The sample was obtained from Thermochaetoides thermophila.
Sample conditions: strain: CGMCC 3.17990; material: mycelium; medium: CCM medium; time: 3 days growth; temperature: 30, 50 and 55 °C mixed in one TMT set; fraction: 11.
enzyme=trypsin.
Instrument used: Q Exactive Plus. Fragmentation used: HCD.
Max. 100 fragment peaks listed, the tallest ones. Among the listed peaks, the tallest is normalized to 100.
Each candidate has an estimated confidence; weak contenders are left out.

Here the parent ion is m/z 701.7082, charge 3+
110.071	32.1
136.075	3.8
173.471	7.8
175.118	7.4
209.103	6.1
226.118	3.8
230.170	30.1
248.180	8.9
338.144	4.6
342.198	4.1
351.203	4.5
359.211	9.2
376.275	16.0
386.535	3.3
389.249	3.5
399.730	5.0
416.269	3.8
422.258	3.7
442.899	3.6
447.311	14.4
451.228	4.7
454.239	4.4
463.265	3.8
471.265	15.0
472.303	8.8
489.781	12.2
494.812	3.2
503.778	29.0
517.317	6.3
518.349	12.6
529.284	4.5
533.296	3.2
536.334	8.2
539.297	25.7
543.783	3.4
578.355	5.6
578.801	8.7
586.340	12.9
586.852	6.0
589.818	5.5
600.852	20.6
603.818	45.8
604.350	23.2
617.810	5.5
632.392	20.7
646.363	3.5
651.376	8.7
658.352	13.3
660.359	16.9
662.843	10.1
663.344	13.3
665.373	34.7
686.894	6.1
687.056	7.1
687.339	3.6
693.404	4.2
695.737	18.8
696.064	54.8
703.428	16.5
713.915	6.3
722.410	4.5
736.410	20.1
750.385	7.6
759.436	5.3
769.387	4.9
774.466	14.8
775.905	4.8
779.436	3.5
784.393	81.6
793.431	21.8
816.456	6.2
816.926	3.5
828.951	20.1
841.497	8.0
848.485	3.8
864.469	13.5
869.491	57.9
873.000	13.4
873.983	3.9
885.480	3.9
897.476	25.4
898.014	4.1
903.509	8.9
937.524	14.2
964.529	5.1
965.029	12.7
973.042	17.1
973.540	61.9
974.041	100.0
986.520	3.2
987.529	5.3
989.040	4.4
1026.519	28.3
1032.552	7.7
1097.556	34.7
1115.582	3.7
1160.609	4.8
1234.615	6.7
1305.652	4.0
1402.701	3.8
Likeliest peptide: (tmt)-SVTSPPAHAELPSEPAQR - 90%
PTMs: a TMT 6/10/11-plex tag on the N-terminus | Elemental formula: C88[13C]4H148N25[15N]O30 | Calculated monoisotopic mass: 2102.0959 Da | Precursor mass error: +3.3 ppm | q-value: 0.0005 | Taxon: Chaetomium thermophilum | Observed mass: 2102.103 Da
Peak annotations:
* 175.118 = y1
* 471.265 = y4
* 687.339 = y6
* 784.393 = y7
* 897.476 = y8
* 1026.519 = y9
* 1097.556 = y10
* 1234.615 = y11
* 617.810 = y11^2+
* 1305.652 = y12
* 1402.701 = y13
* 750.385 = y14^2+
* 416.269 = b2
* 517.317 = b3
* 604.350 = b4
* 869.491 = b7
* 503.778 = b8^2+
* 539.297 = b9^2+
* 603.818 = b10^2+
* 660.359 = b11^2+
* 816.926 = b14^2+
* 454.239 = y4-NH3
* 586.340 = b4-H2O
* 841.497 = a7
* 338.144 = HAE internal
* 451.228 = HAEL internal
* 110.071 = Imm-H
* 230.170 = intact tag
Apparently also in the isolation window: (tmt)-ELNK(tmt)QEEAANAAK(tmt)/3 at m/z 701.74, with y1 376.275, y2 447.311, y3 518.349, y4 632.392, y5 703.428, y6 774.466, y7 903.509, y8 1032.552, y9 1160.609